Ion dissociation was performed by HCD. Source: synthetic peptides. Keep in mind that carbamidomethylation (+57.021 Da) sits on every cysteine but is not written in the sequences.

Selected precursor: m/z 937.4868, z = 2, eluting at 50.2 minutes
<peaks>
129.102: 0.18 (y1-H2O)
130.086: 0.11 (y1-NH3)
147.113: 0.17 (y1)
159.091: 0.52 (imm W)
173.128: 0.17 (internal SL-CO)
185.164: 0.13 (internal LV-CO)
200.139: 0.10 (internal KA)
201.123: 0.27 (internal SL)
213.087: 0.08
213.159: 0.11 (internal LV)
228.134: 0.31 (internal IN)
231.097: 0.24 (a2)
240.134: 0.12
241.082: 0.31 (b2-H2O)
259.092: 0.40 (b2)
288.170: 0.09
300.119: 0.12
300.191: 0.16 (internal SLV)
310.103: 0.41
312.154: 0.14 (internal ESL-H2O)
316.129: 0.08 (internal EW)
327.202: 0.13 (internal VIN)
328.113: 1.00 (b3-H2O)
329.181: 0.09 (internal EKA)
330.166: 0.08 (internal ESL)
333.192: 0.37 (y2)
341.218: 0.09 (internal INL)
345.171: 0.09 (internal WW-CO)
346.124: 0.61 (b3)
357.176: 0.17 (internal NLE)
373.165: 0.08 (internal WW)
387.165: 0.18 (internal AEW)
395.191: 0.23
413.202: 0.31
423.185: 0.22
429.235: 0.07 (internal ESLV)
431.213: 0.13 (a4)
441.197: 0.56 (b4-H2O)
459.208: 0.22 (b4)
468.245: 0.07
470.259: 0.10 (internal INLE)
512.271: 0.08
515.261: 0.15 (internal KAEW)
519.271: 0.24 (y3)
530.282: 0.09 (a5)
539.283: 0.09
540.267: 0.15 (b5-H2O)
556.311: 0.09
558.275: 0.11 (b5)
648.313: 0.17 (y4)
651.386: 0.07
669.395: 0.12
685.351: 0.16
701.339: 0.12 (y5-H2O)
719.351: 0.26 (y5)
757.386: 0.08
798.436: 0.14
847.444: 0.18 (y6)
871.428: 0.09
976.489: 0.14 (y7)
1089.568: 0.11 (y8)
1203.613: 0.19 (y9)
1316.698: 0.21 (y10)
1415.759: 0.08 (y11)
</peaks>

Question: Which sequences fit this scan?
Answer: EESLVINLEKAEWWK
Match confidence: 99%

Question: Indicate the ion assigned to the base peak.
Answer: The peak at m/z 328.113 is assigned to b3-H2O, which represents the first 3 residues (EES), charge 1+ after loss of water.